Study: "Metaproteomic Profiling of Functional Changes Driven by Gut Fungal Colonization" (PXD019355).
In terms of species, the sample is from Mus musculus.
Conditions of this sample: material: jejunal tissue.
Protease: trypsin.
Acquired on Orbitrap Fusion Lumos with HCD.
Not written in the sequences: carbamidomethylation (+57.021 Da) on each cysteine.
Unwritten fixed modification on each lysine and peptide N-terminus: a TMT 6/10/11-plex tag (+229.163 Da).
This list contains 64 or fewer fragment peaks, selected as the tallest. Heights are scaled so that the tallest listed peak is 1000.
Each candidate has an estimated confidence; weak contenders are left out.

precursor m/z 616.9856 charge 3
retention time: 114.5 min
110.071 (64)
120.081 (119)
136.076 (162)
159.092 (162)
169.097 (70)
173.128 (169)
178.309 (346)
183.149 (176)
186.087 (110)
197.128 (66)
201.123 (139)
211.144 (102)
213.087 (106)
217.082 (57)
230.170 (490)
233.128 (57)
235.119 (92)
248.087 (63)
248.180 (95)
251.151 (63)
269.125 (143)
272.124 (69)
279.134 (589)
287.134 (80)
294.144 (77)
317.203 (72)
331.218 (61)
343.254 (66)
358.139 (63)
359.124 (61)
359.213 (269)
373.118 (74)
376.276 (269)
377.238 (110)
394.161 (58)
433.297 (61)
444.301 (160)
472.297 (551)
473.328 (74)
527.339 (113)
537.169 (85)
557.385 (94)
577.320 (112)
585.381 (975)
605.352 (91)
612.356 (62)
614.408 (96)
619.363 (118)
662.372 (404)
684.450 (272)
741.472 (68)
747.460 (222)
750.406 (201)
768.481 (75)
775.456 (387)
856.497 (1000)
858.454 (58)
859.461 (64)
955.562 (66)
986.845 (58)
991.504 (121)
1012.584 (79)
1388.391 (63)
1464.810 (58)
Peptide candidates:
- EILVGDVGQTVDDPY: 99%
Modifications: only the fixed ones
Chemical formula: C79[13C]4H130N17[15N]O29
Theoretical neutral mass: 1847.9356 Da
Mass error: -0.3 ppm
Share of listed intensity explained: 54%
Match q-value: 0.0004
Protein's organism: Mus musculus
Neutral mass: 1847.935 Da
Cleavage: one end was not made by the enzyme
Order taken from the database: Q9-D12, P14-Y15
Fragment annotation:
110.071 (64) [?]
120.081 (119) [?]
136.076 (162) [imm Y]
159.092 (162) [?]
169.097 (70) [?]
173.128 (169) [internal-TV-CO]
178.309 (346) [?]
183.149 (176) [?]
186.087 (110) [internal-GQ]
197.128 (66) [?]
201.123 (139) [internal-TV]
211.144 (102) [?]
213.087 (106) [internal-DP]
217.082 (57) [?]
230.170 (490) [whole tag]
233.128 (57) [?]
235.119 (92) [?]
248.087 (63) [?]
248.180 (95) [?]
251.151 (63) [?]
269.125 (143) [internal-GQT-H2O]
272.124 (69) [internal-VGD]
279.134 (589) [y2]
287.134 (80) [internal-GQT]
294.144 (77) [?]
317.203 (72) [?]
331.218 (61) [a1]
343.254 (66) [?]
358.139 (63) [?]
359.124 (61) [?]
359.213 (269) [b1]
373.118 (74) [?]
376.276 (269) [?]
377.238 (110) [?]
394.161 (58) [y3]
433.297 (61) [?]
444.301 (160) [a2]
472.297 (551) [b2]
473.328 (74) [?]
527.339 (113) [?]
537.169 (85) [?]
557.385 (94) [a3]
577.320 (112) [?]
585.381 (975) [b3]
605.352 (91) [?]
612.356 (62) [?]
614.408 (96) [?]
619.363 (118) [?]
662.372 (404) [?]
684.450 (272) [b4]
741.472 (68) [b5]
747.460 (222) [?]
750.406 (201) [?]
768.481 (75) [?]
775.456 (387) [?]
856.497 (1000) [b6]
858.454 (58) [?]
859.461 (64) [?]
955.562 (66) [b7]
986.845 (58) [?]
991.504 (121) [?]
1012.584 (79) [b8]
1388.391 (63) [?]
1464.810 (58) [?]